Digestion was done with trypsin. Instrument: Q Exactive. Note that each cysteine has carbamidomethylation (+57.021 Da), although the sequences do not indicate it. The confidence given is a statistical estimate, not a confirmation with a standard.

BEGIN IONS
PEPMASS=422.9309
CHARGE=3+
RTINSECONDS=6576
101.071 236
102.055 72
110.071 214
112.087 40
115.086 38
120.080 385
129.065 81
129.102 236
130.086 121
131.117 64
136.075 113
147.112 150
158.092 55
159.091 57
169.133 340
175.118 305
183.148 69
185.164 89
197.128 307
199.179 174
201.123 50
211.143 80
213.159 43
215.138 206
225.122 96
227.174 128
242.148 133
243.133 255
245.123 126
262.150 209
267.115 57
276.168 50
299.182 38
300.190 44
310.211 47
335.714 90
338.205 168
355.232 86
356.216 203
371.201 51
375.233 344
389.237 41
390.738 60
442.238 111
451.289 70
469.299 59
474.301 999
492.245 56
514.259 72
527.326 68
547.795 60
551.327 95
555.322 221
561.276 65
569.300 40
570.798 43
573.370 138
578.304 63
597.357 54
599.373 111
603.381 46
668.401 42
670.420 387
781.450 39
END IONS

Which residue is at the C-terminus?
R, that is, arginine.

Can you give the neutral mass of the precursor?
In daltons, 1265.771, from (m/z − 1.00728) × 3.

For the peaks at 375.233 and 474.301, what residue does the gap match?
The difference is 99.068, which corresponds to valine (V), residue mass 99.068.

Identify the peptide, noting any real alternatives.
#1 ELLLQPVVISR, high, 99%

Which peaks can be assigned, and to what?
y4+ at 474.30, y6+ at 670.42, y3+ at 375.23, PV-CO internal at 169.13, PV internal at 197.13, y1+ at 175.12, b2+ at 243.13, imm Q at 101.07, y2+ at 262.15, a2+ at 215.14, b3+ at 356.22, LL-CO internal at 199.18, b3-H2O+ at 338.21, y5+ at 573.37, LQ internal at 242.15, LL internal at 227.17, y2-NH3+ at 245.12, b2-H2O+ at 225.12, y6++ at 335.71, VI-CO internal at 185.16, LLQ internal at 355.23, a1+ at 102.06, b4-H2O+ at 451.29, y7-H2O++ at 390.74, b4+ at 469.30, y1-NH3+ at 158.09, b5+ at 597.36, IS internal at 201.12, VIS internal at 300.19, VI internal at 213.16, imm R-NH3 at 112.09, y7-NH3+ at 781.45

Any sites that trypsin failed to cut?
No site was missed.

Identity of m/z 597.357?
m/z 597.357 is due to b5+, that is, the first 5 residues (ELLLQ), charge 1+.

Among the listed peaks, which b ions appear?
b2, b3, b4 and b5.